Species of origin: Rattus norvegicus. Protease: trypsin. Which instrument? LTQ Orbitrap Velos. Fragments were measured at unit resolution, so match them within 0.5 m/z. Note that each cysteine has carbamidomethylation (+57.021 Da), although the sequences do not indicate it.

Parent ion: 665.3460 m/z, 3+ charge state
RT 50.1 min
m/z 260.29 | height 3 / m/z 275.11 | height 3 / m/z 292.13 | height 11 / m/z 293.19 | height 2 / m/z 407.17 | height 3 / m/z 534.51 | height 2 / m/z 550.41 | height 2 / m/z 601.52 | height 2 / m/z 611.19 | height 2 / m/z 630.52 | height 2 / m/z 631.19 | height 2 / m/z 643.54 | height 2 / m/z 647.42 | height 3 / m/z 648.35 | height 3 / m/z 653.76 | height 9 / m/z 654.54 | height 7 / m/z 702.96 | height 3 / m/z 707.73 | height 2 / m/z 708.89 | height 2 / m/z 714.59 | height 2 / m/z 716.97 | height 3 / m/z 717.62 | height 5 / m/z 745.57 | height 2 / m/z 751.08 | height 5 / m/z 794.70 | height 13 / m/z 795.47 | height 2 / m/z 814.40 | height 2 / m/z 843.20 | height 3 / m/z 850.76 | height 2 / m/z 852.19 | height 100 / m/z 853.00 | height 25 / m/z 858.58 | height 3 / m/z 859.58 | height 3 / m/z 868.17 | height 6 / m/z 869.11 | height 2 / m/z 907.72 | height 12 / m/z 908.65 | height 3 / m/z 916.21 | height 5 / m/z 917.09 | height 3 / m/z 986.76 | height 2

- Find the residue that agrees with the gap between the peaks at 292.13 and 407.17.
  The residue matching the gap of 115.04 is aspartate (D), residue mass 115.03.

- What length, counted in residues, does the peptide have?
  The peptide is 16 residues long.

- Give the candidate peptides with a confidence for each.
  YQDSSQWLQIDLKEIK (near certain, 99%)

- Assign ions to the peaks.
  260.29 is y(2), 275.11 is b(2)-NH3, 292.13 is b(2), 407.17 is b(3), 611.19 is y(15)(3+), 643.54 is y(10)(2+), 751.08 is y(12)(2+), 794.70 is y(13)(2+) or b(13)-H2O(2+), 852.19 is y(14)(2+), 858.58 is y(7), 868.17 is b(14)(2+)

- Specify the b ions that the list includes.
  b2, b3 and b14.